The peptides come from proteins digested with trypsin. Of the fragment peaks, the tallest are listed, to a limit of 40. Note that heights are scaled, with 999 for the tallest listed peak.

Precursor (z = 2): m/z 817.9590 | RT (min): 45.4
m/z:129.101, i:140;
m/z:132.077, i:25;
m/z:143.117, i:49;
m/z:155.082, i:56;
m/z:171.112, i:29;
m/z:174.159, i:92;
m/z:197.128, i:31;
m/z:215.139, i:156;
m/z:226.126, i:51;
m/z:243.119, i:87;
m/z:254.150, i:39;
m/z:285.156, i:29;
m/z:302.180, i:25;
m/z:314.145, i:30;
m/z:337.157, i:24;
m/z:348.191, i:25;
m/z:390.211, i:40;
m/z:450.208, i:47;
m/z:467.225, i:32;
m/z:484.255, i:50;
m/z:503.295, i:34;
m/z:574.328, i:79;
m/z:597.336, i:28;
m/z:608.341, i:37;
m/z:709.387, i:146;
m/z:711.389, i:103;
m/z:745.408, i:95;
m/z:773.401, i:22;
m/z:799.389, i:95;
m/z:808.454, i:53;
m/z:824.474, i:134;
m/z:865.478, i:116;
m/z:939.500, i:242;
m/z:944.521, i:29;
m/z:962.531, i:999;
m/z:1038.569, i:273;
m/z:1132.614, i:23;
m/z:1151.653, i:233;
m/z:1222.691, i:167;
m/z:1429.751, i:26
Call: GLNQALVDLHALGSAR
Estimated confidence: 0.90
PTMs: none | Order not shown by the fragments: G1-L2, G13-R16
Interpreted peaks: a2 (143.12), b2 (171.11), b3 (285.16), internal NQA (314.15), y4 (390.21), b5-NH3 (467.23), b5 (484.26), y5 (503.30), y6 (574.33), b6 (597.34), y7 (711.39), y8 (824.47), y9 (939.50), y10 (1038.57), b11 (1132.61), y11 (1151.65), y12 (1222.69)